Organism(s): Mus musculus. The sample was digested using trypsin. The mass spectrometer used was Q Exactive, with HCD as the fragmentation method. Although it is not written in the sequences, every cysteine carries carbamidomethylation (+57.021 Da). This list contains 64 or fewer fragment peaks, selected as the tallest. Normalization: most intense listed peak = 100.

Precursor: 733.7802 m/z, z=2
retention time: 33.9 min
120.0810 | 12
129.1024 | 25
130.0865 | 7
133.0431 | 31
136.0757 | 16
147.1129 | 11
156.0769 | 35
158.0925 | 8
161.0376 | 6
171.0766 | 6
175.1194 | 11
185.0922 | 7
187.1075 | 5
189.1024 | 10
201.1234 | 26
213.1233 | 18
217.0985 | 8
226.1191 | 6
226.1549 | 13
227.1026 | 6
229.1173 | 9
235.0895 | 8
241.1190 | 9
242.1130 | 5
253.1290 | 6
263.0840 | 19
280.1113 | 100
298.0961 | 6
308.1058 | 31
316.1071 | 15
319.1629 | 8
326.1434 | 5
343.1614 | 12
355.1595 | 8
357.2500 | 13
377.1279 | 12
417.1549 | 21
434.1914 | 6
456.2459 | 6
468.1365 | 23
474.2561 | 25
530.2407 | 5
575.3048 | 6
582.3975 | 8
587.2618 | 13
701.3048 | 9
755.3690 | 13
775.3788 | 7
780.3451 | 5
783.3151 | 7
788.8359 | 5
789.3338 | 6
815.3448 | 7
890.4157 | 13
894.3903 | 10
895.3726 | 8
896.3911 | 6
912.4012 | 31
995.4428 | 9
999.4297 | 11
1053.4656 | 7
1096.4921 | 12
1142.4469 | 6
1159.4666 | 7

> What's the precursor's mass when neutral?
With 1.00728 as the proton mass, (m/z − 1.00728) × 2 = 1465.546 Da.

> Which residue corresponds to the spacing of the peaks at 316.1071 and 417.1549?
The gap equals 101.0478 and corresponds to threonine (T), which has a residue mass of 101.0477.

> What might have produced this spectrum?
CFCSPNNGLTCH
Certainty: very strong

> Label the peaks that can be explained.
| m/z | ion |
|---|---|
| 120.08 | F immonium |
| 133.04 | a1+ |
| 156.08 | y1+ |
| 185.09 | internal SP |
| 280.11 | a2+ |
| 298.10 | y2-H2O+ |
| 308.11 | b2+ |
| 316.11 | y2+ |
| 326.14 | internal PNN |
| 417.15 | y3+ |
| 468.14 | b3+ |
| 530.24 | y4+ |
| 587.26 | y5+ |
| 701.30 | y6+ |
| 815.34 | y7+ |
| 894.39 | y8-H2O+ |
| 895.37 | y8-NH3+ |
| 912.40 | y8+ |
| 999.43 | y9+ |
| 1142.45 | y10-NH3+ |
| 1159.47 | y10+ |

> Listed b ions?
b2 and b3.

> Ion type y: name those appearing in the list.
y1, y2, y3, y4, y5, y6, y7, y8, y9 and y10.